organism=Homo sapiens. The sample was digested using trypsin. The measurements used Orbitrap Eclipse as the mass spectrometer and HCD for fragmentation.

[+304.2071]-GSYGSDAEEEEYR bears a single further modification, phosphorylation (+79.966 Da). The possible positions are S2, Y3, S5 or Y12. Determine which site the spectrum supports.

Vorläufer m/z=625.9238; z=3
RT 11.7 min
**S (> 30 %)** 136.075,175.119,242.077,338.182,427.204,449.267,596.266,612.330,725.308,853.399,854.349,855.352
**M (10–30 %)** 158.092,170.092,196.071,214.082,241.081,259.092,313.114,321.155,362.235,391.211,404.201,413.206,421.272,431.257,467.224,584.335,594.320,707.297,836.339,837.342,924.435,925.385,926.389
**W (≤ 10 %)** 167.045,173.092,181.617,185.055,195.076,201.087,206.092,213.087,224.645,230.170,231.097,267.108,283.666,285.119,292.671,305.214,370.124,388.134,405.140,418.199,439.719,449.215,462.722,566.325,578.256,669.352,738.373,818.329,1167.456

Evidence: b3 at 612.330 and b4 at 669.352. Fits S5. Does not fit Y3. The observation of b2 at 449.267, b3 at 612.330 and b4 at 669.352 is consistent with S5 and inconsistent with S2. y2 at 338.182, y4 at 596.266 and y5 at 725.308: consistent with S5, not with Y12. The site is S5: [+304.2071]-GSYGS[+79.9663]DAEEEEYR.

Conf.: 99%
Annotation: {"136.075": "imm Y", "158.092": "y1-17", "173.092": "internal AE-28", "175.119": "y1", "201.087": "internal AE", "231.097": "internal EE-28", "241.081": "internal EE-18", "259.092": "internal EE", "305.214": "intact tag", "321.155": "y2-17", "338.182": "y2", "362.235": "b1", "370.124": "internal EEE-18", "388.134": "internal EEE", "421.272": "a2", "431.257": "b2-18", "449.215": "y3-18", "449.267": "b2", "467.224": "y3", "578.256": "y4-18", "584.335": "a3", "594.320": "b3-18", "596.266": "y4", "612.330": "b3", "669.352": "b4", "707.297": "y5-18", "725.308": "y5", "738.373": "b5-98", "853.399": "b6-98", "854.349": "y6", "855.352": "y6 isotope", "924.435": "b7-98", "925.385": "y7"}